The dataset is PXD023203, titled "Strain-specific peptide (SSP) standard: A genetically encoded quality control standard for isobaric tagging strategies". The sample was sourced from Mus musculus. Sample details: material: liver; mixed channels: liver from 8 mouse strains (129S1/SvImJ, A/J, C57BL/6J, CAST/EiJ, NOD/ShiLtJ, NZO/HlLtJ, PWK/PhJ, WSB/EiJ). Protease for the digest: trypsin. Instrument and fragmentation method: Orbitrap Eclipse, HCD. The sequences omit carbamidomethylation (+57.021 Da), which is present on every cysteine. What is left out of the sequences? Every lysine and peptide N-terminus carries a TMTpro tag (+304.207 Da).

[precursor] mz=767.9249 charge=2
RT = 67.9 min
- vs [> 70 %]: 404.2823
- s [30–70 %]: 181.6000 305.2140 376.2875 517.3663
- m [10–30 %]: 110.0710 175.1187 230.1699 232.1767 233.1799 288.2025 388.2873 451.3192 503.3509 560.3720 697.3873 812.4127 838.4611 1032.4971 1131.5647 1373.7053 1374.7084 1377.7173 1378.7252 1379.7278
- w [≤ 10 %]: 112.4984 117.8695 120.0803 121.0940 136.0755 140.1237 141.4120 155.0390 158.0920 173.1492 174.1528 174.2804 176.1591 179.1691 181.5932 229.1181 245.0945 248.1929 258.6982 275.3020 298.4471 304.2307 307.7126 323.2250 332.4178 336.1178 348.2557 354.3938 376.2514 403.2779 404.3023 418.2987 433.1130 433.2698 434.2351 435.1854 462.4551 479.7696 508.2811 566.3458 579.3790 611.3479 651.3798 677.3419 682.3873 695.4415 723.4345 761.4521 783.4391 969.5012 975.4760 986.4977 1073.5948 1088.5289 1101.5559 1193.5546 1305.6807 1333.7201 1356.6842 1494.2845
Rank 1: VVGYDMS(+27.99)K [high]
Modified residues: formylation on S7
Formula: C56[13C]14H113N11[15N]4O20S
Precursor error: -0.4 ppm
Share of listed intensity explained: 45%
Cleavages seen: 7 of 7
Protein match: Sterol carrier protein 2 (Scp2, P32020)
Precursor neutral mass: 1533.835 Da
Residues the ladder does not order: none
Labelled peaks: 136.0755 is Imm-Y, 305.2140 is whole tag, 336.1178 is GYD internal, 376.2875 is a1, 404.2823 is b1, 435.1854 is VGYD internal, 451.3192 is y1, 503.3509 is b2, 560.3720 is b3, 566.3458 is y2, 695.4415 is a4, 697.3873 is y3, 723.4345 is b4, 812.4127 is y4, 838.4611 is b5, 969.5012 is b6, 975.4760 is y5, 1032.4971 is y6, 1131.5647 is y7